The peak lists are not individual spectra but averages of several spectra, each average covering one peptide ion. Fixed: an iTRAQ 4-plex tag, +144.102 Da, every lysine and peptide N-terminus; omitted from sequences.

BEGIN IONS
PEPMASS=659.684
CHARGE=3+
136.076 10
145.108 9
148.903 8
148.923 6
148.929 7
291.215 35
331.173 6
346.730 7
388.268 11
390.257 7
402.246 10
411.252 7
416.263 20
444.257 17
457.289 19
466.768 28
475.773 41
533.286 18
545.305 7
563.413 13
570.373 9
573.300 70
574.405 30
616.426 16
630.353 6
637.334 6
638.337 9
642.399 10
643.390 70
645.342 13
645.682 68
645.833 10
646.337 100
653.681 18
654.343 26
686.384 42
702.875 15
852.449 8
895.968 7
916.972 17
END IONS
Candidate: EGLELPEDEEEKK (prob. 0.99)
Theoretical neutral mass: 1976.0315 Da; Intensity explained: 57%; Cleavages seen: 11 of 12; Residues whose order the peaks leave open: P6-E7
Peak identities: 145.108 is cleaved tag, 291.215 is y1, 331.173 is b2, 346.730 is y3++, 402.246 is y4-H2O++, 411.252 is y4++, 416.263 is a3, 444.257 is b3, 466.768 is y5-H2O++, 475.773 is y5++, 533.286 is y6++, 545.305 is a4, 563.413 is y2, 573.300 is b4, 637.334 is y8-H2O++, 646.337 is y8++, 653.681 is prec-H2O+++, 686.384 is b5, 702.875 is y9++, 852.449 is y12++

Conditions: Organism: Plasmodium falciparum. Fragmented by HCD.